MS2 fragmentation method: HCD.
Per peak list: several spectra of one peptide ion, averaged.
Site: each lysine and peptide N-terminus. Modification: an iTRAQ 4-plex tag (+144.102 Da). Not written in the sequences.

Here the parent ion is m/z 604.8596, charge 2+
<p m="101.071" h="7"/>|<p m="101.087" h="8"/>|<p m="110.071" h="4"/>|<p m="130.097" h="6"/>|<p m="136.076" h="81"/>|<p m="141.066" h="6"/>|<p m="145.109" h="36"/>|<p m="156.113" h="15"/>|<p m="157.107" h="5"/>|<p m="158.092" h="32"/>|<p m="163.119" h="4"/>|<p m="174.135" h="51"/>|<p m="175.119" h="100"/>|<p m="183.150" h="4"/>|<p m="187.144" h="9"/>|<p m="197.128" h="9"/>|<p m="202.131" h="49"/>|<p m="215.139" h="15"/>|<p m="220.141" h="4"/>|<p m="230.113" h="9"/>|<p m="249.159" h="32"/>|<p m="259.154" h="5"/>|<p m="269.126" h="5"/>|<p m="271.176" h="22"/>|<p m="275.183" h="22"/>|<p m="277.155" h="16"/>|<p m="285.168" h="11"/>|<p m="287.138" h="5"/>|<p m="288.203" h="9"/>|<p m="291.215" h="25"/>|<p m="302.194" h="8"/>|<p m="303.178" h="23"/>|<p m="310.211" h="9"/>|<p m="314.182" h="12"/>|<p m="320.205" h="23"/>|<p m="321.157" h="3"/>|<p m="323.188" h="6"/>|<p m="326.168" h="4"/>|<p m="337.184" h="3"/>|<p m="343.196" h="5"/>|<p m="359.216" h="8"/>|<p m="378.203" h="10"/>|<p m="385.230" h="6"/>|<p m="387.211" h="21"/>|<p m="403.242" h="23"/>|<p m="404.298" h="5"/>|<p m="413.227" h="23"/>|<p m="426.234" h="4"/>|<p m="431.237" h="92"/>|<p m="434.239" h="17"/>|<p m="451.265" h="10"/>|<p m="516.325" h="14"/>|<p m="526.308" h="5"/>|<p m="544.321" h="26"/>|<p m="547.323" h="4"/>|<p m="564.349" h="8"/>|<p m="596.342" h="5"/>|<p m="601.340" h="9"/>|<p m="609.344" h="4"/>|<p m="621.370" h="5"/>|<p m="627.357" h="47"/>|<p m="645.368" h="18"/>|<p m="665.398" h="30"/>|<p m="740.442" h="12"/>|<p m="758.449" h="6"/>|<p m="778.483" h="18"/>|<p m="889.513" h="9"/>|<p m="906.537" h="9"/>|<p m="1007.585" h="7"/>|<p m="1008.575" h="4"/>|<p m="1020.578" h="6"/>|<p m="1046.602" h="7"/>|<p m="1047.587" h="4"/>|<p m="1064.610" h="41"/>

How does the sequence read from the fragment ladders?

Neutral mass 1207.705 Da (precursor m/z 604.8596, 2+).

We read the y series from the C-terminus, starting from water plus a proton (19.018):
y1 175.119: +156.101 = R
y2 288.203: +113.084 = L/I
y3 451.265: +163.062 = Y
y4 564.349: +113.084 = L/I
y5 665.398: +101.049 = T
y6 778.483: +113.085 = L/I
y7 906.537: +128.054 = Q
y8 1007.585: +101.048 = T
Subtract the last y ion from the whole peptide (MH+): 201.13 = G with the terminal +144.10

With a proton (1.007) as the starting point, the b ladder from the N-terminus reads:
b1 202.131: +201.124 = G with the terminal +144.10
b2 303.178: +101.047 = T
b3 431.237: +128.059 = Q
b4 544.321: +113.084 = L/I
b5 645.368: +101.047 = T
b6 758.449: +113.081 = L/I
Delta (MH+ - H2O - last b): 432.25 = an unread stretch

The matched peptide is GTQITLYLR, calculated mass 1207.705 Da. Note that the steps do not separate L from I.

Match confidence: high
Fragment annotation:
101.07 imm Q
136.08 imm Y
145.11 whole tag
157.11 y1-H2O
158.09 y1-NH3
174.14 a1
175.12 y1
187.14 int(IT-CO)
197.13 int(IT-H2O)
202.13 b1
215.14 int(IT)
230.11 int(TQ)
249.16 int(LY-CO)
271.18 y2-NH3
275.18 a2
277.16 int(LY)
285.17 b2-H2O
288.20 y2
303.18 b2
343.20 int(TQI)
378.20 int(TLY)
403.24 a3
413.23 b3-H2O
431.24 b3
434.24 y3-NH3
451.27 y3
516.33 a4
526.31 b4-H2O
544.32 b4
547.32 y4-NH3
564.35 y4
596.34 precursor-NH3^2
627.36 b5-H2O
645.37 b5
665.40 y5
740.44 b6-H2O
758.45 b6
778.48 y6
889.51 y7-NH3
906.54 y7
1007.59 y8
1008.58 y8+i